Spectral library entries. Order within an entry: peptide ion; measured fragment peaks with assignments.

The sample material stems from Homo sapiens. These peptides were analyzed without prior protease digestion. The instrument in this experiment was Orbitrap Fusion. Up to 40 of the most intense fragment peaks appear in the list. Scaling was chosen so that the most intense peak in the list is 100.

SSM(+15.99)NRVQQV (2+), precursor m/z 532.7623
[
84.045 | 3 imm(Q-17)
101.071 | 3 imm(Q)
102.055 | 1
118.087 | 1 y1
147.077 | 2 a2
173.482 | 1
183.114 | 2
228.136 | 5 y2-18
229.120 | 3 y2-17
239.097 | 4
246.147 | 3 y2
299.065 | 1
340.152 | 1
357.179 | 1 y3-17
374.206 | 1 y3
418.708 | 1
465.219 | 1 b8-18(2+)
465.714 | 2 b8-17(2+)
523.760 | 2 parent-18(2+)
528.256 | 2 b5-64
592.256 | 4 b5
627.324 | 1 b6-64
663.330 | 2 a6
691.324 | 8 b6
726.388 | 2 y6-17
743.422 | 3 y6
755.384 | 3 b7-64
791.387 | 1 a7
819.383 | 18 b7
890.457 | 3 y7
947.439 | 13 b8
1029.465 | 1
1047.501 | 8
1064.522 | 100 parent
]
Confidence: 99%

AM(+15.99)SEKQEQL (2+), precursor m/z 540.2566
[
84.044 | 4 imm(E-18)
84.081 | 3 imm(K-17)
86.097 | 3 imm(L/I)
101.072 | 3 imm(Q)
102.056 | 1 imm(E)
127.087 | 1
129.103 | 6
132.103 | 2 y1
138.056 | 15
155.083 | 2 b2-64
166.088 | 3
173.485 | 2
202.055 | 3
219.082 | 4 b2
240.100 | 1
240.136 | 1
242.152 | 2 y2-18
243.136 | 3 y2-17
260.163 | 2 y2
465.706 | 1 b8-18(2+)
466.200 | 2 b8-17(2+)
473.239 | 2 int SEKQ
531.749 | 3 parent-17(2+)
602.283 | 2
619.310 | 1
645.361 | 1 y5
691.314 | 2 b6
730.341 | 3
733.414 | 1
820.356 | 6 b7
832.485 | 3
837.381 | 3
843.426 | 1 y7-18
844.416 | 3 y7-17
861.438 | 13 y7
948.417 | 22 b8
997.484 | 2
1015.514 | 4
1061.488 | 9
1079.512 | 100 parent
]
Confidence: 99%

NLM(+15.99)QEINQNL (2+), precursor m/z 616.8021
[
86.096 | 23 imm(L/I)
87.055 | 6 a1
173.484 | 12
183.113 | 6
200.140 | 17 a2
212.092 | 6
226.083 | 8
228.135 | 10 b2
229.119 | 7 y2-17
243.109 | 13 int NQ
246.146 | 15 y2
276.102 | 9 int M(+15.99)Q
286.140 | 13
294.145 | 6
358.138 | 8
374.204 | 6 y3
375.171 | 12 b3
405.145 | 11 int M(+15.99)QE
471.223 | 12 y4-17
485.281 | 14
488.248 | 53 y4
494.233 | 7
503.231 | 10 b4
551.753 | 8
601.332 | 7 y5
607.797 | 11 parent-18(2+)
632.273 | 55 b5
727.340 | 6 b6-18
728.330 | 9 b6-17
745.358 | 100 b6
771.417 | 10
858.433 | 9 y7
859.401 | 11 b7
970.437 | 9 b8-17
987.459 | 40 b8
1085.459 | 7
1101.503 | 45 b9
1102.485 | 36
1215.578 | 53
1232.596 | 37 parent
]
Confidence: 99%